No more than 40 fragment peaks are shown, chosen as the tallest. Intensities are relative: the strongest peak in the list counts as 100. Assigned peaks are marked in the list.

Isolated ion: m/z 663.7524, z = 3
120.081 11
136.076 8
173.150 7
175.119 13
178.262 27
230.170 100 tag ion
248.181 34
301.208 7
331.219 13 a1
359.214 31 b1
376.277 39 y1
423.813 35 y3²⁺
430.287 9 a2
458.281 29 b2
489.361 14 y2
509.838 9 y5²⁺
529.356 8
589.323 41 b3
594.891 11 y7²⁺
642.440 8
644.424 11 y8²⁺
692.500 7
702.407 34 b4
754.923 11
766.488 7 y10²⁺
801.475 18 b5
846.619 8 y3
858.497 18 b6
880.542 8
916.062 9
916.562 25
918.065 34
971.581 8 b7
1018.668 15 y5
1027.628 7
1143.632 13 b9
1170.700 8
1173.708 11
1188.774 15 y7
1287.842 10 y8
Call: [TMT6plex]-EVMIVGIGDK[TMT6plex]IK[TMT6plex]
Posterior probability: 0.99
Mods: a TMT 6/10/11-plex tag on the N-terminus, a TMT 6/10/11-plex tag on K10 and a TMT 6/10/11-plex tag on K12; Share of listed intensity explained: 67%; Source protein: ATP synthase subunit gamma (LOC100760824, G3GR61); Residues the ladder does not order: G8-D9

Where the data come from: The biological material was derived from Cricetulus griseus. Recorded for this sample: tmt channels: CHO-K1-IgG cells, CHL-YN-IgG cells, lung tissue (triplicates); fraction: 24. Digestion protease: trypsin. Spectra were acquired by HCD fragmentation; the instrument was Orbitrap Fusion Lumos.